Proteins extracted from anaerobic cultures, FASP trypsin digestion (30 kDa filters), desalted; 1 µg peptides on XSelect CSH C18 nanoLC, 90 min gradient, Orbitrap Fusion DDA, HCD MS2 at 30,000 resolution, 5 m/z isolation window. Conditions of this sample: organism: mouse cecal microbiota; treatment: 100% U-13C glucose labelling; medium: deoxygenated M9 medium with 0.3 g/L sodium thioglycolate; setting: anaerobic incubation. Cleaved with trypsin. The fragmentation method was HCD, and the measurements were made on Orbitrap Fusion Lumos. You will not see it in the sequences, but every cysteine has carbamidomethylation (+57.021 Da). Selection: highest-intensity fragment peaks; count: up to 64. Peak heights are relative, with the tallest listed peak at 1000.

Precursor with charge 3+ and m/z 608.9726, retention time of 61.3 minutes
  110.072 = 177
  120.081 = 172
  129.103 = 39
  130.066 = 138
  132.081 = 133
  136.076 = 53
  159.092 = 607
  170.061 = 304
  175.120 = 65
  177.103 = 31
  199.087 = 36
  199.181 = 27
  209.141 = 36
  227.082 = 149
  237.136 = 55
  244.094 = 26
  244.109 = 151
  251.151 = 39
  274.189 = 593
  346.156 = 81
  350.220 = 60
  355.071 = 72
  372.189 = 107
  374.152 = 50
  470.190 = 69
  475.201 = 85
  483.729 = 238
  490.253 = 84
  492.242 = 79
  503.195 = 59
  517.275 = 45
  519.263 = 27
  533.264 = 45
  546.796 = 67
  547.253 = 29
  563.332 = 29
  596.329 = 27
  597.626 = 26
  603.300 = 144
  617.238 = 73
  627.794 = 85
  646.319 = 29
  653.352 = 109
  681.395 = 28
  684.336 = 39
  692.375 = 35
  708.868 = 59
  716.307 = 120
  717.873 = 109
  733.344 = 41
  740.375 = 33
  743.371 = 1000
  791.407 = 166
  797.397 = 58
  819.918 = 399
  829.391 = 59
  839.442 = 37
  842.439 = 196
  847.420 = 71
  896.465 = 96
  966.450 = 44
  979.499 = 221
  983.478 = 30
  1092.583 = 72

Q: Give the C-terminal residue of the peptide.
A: R, that is, arginine.

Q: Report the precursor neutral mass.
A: Subtract 1.00728 from the m/z and multiply the result by 3: 1823.896 Da.

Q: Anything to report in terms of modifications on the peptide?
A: No, nothing to report.

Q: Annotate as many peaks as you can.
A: 175.120 [y1]; 274.189 [y2]; 517.275 [y4]; 646.319 [y5]; 743.371 [y6]; 372.189 [y6++]; 842.439 [y7]; 979.499 [y8]; 490.253 [y8++]; 1092.583 [y9]; 546.796 [y9++]; 596.329 [y10++]; 653.352 [y11++]; 717.873 [y12++]; 791.407 [y13++]; 819.918 [y14++]; 244.109 [b2]; 983.478 [b8]; 492.242 [b8++]; 708.868 [y12-H2O++]; 617.238 [b5-NH3]; 716.307 [b6-NH3]; 829.391 [b7-NH3]; 966.450 [b8-NH3]; 483.729 [b8-NH3++]; 533.264 [b9-NH3++]; 603.300 [prec-NH3+++]; 209.141 [int(HV-CO)]; 237.136 [int(HV)]; 244.094 [int(EN)]; 251.151 [int(IH)]; 350.220 [int(VIH)]; 470.190 [int(PEQD)]; 110.072 [H immonium]; 120.081 [F immonium]; 159.092 [W immonium]

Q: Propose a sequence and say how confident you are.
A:
1) WGFENVIHVPEQDVR: 99%

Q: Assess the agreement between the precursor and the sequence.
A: The mass error is +0.3 ppm, as the calculated m/z is 608.9724.